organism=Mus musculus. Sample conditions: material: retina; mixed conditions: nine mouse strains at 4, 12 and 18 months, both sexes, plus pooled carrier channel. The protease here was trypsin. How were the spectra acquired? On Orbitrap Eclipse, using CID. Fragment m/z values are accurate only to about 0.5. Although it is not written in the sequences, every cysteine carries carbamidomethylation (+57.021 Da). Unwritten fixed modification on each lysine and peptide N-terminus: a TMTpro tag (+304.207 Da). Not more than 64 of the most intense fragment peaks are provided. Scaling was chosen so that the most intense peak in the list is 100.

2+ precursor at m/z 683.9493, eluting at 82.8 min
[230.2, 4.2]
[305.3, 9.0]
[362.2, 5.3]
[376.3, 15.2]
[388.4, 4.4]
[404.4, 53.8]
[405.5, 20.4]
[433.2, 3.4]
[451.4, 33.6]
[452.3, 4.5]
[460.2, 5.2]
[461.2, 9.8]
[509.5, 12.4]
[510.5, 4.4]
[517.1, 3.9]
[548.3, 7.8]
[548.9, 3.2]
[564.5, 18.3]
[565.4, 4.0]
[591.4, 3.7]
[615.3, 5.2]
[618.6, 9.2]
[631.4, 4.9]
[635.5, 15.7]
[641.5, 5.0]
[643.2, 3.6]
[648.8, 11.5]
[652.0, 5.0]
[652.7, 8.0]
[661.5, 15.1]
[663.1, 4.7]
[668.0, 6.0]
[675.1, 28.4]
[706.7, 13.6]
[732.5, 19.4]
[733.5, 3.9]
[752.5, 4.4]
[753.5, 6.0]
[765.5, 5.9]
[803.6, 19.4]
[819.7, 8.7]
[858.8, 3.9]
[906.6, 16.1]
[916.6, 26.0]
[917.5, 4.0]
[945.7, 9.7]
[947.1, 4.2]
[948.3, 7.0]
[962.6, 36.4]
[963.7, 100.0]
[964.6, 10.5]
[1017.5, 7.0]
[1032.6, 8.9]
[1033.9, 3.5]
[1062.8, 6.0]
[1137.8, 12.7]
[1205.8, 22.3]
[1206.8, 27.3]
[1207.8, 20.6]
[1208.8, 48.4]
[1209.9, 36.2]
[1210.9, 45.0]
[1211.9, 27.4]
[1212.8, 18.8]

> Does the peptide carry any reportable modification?
No modifications to list.

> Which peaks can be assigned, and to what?
* 451.4 = y1
* 675.1 = p-H2O(2+)
* 916.6 = b7
* 732.5 = b5
* 803.6 = b6
* 564.5 = y2
* 906.6 = y6
* 635.5 = y3
* 661.5 = b4
* 706.7 = y4
* 819.7 = y5
* 548.3 = b3
* 362.2 = b1
* 452.3 = y1 M+1
* 565.4 = y2 M+1
* 917.5 = b7 M+1
* 733.5 = b5 M+1

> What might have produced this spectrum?
1) GVSLAALK (confidence 95%)

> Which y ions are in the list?
y1, y2, y3, y4, y5 and y6.